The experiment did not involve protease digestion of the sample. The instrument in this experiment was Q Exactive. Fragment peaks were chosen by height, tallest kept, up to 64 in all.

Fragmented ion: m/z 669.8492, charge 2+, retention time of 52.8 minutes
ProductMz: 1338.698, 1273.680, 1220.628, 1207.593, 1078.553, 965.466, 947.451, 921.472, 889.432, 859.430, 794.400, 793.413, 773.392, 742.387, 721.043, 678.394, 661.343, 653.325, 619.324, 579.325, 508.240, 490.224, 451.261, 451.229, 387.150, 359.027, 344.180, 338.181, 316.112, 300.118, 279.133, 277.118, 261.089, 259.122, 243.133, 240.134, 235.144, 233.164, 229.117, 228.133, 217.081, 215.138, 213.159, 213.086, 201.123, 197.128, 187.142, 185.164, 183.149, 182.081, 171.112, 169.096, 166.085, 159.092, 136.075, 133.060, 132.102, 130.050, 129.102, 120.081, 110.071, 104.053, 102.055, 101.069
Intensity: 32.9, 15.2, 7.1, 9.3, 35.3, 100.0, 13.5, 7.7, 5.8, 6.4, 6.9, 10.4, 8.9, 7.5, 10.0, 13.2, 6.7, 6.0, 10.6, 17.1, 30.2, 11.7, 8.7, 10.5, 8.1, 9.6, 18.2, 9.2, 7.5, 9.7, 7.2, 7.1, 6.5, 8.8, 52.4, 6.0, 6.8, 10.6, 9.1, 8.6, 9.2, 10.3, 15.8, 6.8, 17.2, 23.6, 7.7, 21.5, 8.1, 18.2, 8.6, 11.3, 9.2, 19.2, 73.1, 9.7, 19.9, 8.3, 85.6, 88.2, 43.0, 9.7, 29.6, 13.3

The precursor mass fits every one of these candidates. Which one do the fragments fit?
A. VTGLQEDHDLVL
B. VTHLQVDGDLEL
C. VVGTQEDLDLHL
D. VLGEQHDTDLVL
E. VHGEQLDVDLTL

B = VTHLQVDGDLEL.

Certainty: 99%
Peaks accounted for:
b9: 965.466
y2-H2O: 243.133
immonium H: 110.071
b10: 1078.553
immonium E: 102.055
y1: 132.102
b2: 201.123
b5: 579.325
b9-H2O: 947.451
immonium Q: 101.069
b6: 678.394
b7: 793.413
b11: 1207.593
b3: 338.181
b4: 451.261
int VDGD: 387.150
prec-NH3++: 661.343